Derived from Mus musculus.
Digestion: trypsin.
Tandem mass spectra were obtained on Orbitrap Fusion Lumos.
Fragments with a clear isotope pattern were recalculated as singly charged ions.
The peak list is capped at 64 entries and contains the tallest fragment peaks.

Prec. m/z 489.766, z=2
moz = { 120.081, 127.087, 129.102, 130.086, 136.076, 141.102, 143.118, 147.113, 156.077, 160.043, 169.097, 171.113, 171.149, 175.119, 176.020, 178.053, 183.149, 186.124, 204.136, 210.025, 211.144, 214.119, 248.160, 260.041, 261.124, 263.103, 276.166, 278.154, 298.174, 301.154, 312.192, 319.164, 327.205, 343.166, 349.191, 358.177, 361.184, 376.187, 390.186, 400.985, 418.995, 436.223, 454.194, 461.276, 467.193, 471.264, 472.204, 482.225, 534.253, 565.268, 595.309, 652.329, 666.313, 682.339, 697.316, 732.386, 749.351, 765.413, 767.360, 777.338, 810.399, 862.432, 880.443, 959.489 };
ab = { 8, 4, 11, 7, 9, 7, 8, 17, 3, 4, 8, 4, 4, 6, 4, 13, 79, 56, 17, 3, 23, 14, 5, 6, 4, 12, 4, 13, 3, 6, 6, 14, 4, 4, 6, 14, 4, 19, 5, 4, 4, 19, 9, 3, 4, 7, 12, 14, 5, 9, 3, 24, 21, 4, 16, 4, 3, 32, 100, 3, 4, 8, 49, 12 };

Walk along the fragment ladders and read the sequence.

With m/z 489.766 and charge 2+, the precursor has a neutral mass of 977.517 Da.

y ladder, starting at 19.018 for water plus a proton, read from the C-terminus:
y1 147.113: +128.095 = K
y2 204.136: +57.023 = G
y3 319.164: +115.028 = D
y4 482.225: +163.061 = Y
y5 595.309: +113.084 = L/I
y6 652.329: +57.020 = G
y7 765.413: +113.084 = L/I
Beyond the last y ion, up to the whole peptide (MH+): 213.11 = a gap that may be G + R, or N + V (this step gives no order)

We read the b series from the N-terminus, starting from a proton (1.007):
b2 214.119: +213.112 = a gap that may be G + R, or N + V (this step gives no order)
b3 327.205: +113.086 = L/I

Result: <gap 213.112>LGLYDGK, incomplete where a mass is shown. L is written for L/I.

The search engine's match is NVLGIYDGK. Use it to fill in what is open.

Gap 213.112 -> NV (213.111)
Peptide mass: 977.518 Da (calculated).

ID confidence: confident
Peak annotations: 186.12 [a2] | 765.41 [y7] | 652.33 [y6] | 204.14 [y2] | 147.11 [y1] | 214.12 [b2] | 482.23 [y4] | 319.16 [y3] | 129.10 [y1-H2O] | 136.08 [imm Y] | 130.09 [y1-NH3] | 301.15 [y3-H2O] | 327.21 [b3] | 595.31 [y5]